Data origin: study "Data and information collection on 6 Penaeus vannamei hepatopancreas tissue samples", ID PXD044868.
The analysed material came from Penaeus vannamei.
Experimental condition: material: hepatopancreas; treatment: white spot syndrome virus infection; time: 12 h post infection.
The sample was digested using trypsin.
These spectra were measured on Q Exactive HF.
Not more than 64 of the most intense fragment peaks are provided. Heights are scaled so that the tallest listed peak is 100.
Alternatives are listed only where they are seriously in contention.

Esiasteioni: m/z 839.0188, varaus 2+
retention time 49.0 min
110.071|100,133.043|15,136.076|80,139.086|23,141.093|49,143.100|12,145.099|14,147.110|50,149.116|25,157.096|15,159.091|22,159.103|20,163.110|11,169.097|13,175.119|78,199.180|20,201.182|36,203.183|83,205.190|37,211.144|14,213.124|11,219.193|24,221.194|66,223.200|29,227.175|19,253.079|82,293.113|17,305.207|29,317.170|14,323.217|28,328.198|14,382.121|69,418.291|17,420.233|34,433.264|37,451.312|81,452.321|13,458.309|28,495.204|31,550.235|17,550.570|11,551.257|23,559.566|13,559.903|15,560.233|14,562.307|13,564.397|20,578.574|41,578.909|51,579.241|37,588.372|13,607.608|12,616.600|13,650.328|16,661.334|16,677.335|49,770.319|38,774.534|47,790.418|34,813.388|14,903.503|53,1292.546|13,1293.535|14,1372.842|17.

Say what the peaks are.
mz,ion
451.31,y1 +K(+304.21)
564.40,y2 +L
774.53,y4 +PL
433.26,b1 +(+304.21)-Q
562.31,b2 +E
677.34,b3 +D
790.42,b4 +I
903.50,b5 +L

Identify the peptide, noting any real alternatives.
(+304.21)-QEDILPLLK(+304.21) (prob. 99%)

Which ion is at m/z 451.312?
That peak, m/z 451.312, is y1: the last residue (K), charge 1+.